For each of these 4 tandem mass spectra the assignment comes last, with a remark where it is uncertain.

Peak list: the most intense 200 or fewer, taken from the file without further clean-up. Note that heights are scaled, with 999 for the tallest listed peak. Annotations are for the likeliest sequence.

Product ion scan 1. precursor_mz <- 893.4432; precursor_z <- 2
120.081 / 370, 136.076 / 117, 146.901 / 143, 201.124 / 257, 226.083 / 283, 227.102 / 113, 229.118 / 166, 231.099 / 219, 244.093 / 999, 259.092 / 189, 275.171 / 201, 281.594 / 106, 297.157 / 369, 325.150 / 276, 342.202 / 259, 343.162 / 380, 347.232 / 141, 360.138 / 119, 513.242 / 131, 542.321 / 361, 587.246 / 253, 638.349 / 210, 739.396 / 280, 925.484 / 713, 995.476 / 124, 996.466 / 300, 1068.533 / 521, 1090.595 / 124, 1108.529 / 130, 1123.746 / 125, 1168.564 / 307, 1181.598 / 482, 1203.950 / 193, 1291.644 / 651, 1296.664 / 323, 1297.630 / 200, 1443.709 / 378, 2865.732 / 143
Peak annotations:
| m/z | ion |
|---|---|
| 347.232 | y3 |
| 638.349 | y6 |
| 739.396 | y7 |
| 925.484 | y8 |
| 1068.533 | y9 |
| 1181.598 | y10 |
| 1296.664 | y11 |
| 1443.709 | y12 |
| 244.093 | b2 |
| 343.162 | b3 |
| 226.083 | b2-H2O |
| 325.150 | b3-H2O |
| 587.246 | b5-H2O |
| 201.124 | int. TV |
| 229.118 | int. DL |
| 120.081 | imm F |
First choice: ENVFDLE[+14.0157]WTSGFTVK (fairly confident, 90%)
Elemental formula: C83H120N18O26
Calculated mass: 1784.8621 Da
Source protein: Glycine--tRNA ligase alpha subunit (glyQ, P54380)
Protein's organism: Bacillus subtilis

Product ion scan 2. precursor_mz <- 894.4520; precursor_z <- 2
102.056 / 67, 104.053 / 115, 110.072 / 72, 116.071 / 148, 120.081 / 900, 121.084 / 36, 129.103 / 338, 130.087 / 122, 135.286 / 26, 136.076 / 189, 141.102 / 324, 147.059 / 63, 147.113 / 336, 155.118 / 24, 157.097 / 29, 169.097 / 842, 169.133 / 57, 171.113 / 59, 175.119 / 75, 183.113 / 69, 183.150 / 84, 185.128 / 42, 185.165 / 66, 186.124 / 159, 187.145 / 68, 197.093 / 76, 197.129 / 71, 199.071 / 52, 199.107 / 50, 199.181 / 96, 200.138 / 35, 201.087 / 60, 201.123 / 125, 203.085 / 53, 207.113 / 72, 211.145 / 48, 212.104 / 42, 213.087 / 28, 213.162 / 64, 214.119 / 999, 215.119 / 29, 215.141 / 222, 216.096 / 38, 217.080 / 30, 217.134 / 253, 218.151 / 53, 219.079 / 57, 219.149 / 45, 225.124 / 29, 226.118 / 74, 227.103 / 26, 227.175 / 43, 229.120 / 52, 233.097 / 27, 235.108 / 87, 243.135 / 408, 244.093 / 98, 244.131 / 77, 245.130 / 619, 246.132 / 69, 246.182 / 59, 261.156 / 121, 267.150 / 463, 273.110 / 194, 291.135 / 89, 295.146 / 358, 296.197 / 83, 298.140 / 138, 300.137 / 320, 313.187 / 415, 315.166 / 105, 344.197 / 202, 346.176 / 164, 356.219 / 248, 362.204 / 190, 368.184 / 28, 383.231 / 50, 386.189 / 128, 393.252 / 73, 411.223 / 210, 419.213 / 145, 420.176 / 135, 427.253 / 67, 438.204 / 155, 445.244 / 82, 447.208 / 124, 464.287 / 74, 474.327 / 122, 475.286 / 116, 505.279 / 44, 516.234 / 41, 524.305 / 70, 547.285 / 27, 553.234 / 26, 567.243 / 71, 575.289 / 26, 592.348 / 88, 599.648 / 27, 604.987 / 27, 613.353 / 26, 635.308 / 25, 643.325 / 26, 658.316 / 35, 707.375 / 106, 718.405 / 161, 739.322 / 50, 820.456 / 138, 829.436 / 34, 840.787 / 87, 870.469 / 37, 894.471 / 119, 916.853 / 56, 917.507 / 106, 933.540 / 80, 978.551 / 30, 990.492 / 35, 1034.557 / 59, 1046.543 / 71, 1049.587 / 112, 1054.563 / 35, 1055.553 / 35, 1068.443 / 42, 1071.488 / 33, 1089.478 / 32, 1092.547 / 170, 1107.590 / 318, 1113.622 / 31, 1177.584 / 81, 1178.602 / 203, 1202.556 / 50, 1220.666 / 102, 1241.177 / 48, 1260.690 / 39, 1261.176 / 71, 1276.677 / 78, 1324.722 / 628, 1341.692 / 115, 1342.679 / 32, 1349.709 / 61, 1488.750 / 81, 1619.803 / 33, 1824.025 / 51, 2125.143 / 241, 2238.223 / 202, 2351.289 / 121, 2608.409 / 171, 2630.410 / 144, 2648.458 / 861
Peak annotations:
| m/z | ion |
|---|---|
| 147.113 | y1 |
| 474.327 | y4 |
| 978.551 | y8 |
| 1049.587 | y9 |
| 1341.692 | y11 |
| 1488.750 | y12 |
| 1619.803 | y13 |
| 169.097 | b2 |
| 300.137 | b3 |
| 447.208 | b4 |
| 739.322 | b6 |
| 1068.443 | b9 |
| 129.103 | y1-H2O |
| 130.087 | y1-NH3 |
| 141.102 | a2 |
| 419.213 | a4 |
| 102.056 | imm E |
| 104.053 | imm M |
| 120.081 | imm F |
| 136.076 | imm Y |
| 121.084 | imm F M+1 |
First choice: PAMFYEAEEFVTLIK (leaning, 65%)

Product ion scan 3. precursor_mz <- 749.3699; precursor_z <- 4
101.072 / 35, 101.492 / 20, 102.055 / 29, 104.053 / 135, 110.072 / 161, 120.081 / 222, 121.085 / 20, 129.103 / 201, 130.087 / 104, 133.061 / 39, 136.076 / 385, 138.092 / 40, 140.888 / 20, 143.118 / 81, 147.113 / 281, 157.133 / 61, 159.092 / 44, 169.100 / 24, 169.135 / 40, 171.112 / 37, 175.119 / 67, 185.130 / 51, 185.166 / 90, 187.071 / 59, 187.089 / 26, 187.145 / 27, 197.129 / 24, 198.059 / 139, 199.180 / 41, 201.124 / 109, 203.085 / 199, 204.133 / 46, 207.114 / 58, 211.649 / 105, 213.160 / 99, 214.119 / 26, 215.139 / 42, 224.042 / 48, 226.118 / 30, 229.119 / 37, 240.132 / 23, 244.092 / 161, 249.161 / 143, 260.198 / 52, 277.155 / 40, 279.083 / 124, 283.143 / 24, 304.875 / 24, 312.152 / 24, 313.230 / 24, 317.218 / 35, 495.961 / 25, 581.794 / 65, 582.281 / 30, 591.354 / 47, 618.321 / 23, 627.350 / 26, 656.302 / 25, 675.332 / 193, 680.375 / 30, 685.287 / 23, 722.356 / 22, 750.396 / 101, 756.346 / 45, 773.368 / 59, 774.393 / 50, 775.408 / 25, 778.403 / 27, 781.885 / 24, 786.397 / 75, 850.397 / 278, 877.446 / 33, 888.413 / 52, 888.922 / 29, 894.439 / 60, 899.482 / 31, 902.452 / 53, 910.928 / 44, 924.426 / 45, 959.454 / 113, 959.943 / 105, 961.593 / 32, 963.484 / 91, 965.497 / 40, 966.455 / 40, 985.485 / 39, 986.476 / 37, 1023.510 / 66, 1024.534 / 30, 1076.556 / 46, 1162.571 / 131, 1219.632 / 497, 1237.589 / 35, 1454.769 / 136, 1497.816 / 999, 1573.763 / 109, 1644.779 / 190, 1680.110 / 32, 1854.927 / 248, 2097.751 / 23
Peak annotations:
| m/z | ion |
|---|---|
| 147.113 | y1 |
| 260.198 | y2 |
| 850.397 | y8 |
| 963.484 | y9 |
| 1076.556 | y10 |
| 1162.571 | b10 |
| 581.794 | b10++ |
| 1573.763 | b15 |
| 1644.779 | b16 |
| 888.413 | b17++ |
| 959.454 | b19++ |
| 129.103 | y1-H2O |
| 130.087 | y1-NH3 |
| 786.397 | y8-CH4SO |
| 899.482 | y9-CH4SO |
| 226.118 | int. PAG |
| 244.092 | int. GEG |
| 102.055 | imm E |
| 104.053 | imm M |
| 120.081 | imm F |
| 121.085 | imm F M+1 |
| 888.922 | b17++ M+1 |
First choice: KRGEFMNEAVPAGEGAMAAILGM[+15.9949]DAEALK via the M+1 peak (fairly confident, 90%)
Elemental formula: C127H209N35O42S3
Calculated mass: 2992.4456 Da
Source protein: Malonyl CoA-acyl carrier protein transacylase (fabD, P71019)
Protein's organism: Bacillus subtilis

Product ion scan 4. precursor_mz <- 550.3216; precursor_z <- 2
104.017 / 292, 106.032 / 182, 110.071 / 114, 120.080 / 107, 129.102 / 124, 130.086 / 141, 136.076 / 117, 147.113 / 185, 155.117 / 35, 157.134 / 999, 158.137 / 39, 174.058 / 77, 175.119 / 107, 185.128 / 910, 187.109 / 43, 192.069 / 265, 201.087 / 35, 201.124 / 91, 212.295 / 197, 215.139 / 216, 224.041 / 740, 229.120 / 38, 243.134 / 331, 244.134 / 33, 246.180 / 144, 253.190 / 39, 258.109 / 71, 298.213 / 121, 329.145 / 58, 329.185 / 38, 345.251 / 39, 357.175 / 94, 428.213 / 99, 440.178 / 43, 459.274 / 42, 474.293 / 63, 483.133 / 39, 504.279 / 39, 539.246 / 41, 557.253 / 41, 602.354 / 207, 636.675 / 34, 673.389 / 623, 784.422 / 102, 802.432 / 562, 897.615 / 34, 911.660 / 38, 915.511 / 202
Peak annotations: no assignments
First choice: no reliable match

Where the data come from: Sample source (organism): Bacillus subtilis subsp. subtilis str. 168. The study maps protein–protein interactions in Bacillus subtilis by combining in-cell crosslinking MS, co-fractionation MS and AlphaFold-Multimer structure prediction. In this co-fractionation dataset, lysates of cells crosslinked in vivo with DSSO and of untreated cells (three replicates each) were separated by size exclusion chromatography and fractions analysed by label-free LC-MS/MS to compare co-elution profiles. The protein sample was treated with trypsin for digestion. The instrument in this experiment was Q Exactive.